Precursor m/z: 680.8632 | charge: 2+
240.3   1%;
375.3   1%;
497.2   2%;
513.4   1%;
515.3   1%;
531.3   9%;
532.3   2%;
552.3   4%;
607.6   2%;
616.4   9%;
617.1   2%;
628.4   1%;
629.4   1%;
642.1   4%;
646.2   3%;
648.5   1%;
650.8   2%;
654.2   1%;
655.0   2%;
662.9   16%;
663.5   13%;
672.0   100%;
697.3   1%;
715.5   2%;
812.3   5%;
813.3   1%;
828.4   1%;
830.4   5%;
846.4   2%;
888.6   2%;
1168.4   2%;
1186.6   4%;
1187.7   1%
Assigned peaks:
- y4, 531.3
- y5 +D, 646.2
- y9^2+, 552.3
- y10^2+ +K, 616.4
- b7, 830.4
- b10 +SLR, 1186.6
- b6-H2O, 697.3
- b7-H2O, 812.3
- precursor-H2O^2+, 672.0
- y4 13C, 532.3
- b10 13C, 1187.7
Assignment: EKKEAEDSLRR, almost certain, 99%
Modified residues: none
Precursor mass error: +0.9 ppm
Intensity explained: 70%
Cleavages seen: 5 of 10
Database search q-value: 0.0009
Source protein: Asparagine--tRNA ligase, cytoplasmic (NARS1, O43776)

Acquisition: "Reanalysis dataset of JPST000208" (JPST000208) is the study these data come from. Source species: Homo sapiens. Experimental condition: material: cultured cells; health: colorectal cancer; mixed cell lines: SW480 (non-metastatic) and SW620 (metastatic). Protease: trypsin. The experiment used LTQ Orbitrap Velos as its mass spectrometer. Fragment masses are of low resolution, good to about 0.5 m/z.